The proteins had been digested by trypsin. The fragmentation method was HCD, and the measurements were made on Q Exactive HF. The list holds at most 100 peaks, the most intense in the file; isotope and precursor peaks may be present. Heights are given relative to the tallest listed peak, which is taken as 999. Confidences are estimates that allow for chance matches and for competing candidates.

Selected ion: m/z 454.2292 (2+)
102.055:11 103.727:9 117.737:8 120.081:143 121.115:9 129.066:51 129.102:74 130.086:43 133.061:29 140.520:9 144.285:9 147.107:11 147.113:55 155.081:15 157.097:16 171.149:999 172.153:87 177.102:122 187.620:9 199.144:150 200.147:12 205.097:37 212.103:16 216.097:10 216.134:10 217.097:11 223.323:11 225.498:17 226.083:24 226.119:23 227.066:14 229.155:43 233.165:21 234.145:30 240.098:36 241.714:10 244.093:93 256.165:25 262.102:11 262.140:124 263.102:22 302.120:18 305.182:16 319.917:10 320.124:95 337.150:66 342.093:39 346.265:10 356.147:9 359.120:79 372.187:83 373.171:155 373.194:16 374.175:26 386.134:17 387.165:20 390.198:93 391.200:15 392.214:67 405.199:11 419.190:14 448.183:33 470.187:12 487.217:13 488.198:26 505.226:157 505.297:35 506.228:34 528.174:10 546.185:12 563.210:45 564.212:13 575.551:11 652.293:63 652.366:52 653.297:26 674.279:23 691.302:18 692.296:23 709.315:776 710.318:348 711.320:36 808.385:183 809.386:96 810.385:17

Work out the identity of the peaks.
120.08 immonium F; 129.10 y(1)-H2O+; 130.09 y(1)-NH3+; 147.11 y(1)+; 157.10 internal VG; 171.15 a(2)+; 172.15 a(2)+ M+1; 177.10 internal GF-CO; 199.14 b(2)+; 200.15 b(2)+ M+1; 205.10 internal GF; 216.10 internal DQ-CO; 244.09 internal DQ; 256.17 b(3)+; 262.14 y(2)+; 263.10 internal FD; 320.12 internal GFD; 359.12 internal DQD; 372.19 y(3)-H2O+; 373.17 y(3)-NH3+; 373.19 y(3)-H2O+ M+1; 374.18 y(3)-NH3+ M+1; 390.20 y(3)+; 391.20 y(3)+ M+1; 419.19 internal VGFD; 448.18 internal GFDQ; 487.22 y(4)-H2O+; 488.20 y(4)-NH3+; 505.23 y(4)+; 506.23 y(4)+ M+1; 652.29 y(5)+; 653.30 y(5)+ M+1; 691.30 y(6)-H2O+; 709.32 y(6)+; 710.32 y(6)+ M+1; 711.32 y(6)+ M+2; 808.39 y(7)+; 809.39 y(7)+ M+1; 810.39 y(7)+ M+2

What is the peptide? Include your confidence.
VVGFDQDK
Est. probability: 0.99

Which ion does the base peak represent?
m/z 171.149 is identified as a(2)+, representing the first 2 residues (VV), charge 1+, minus CO.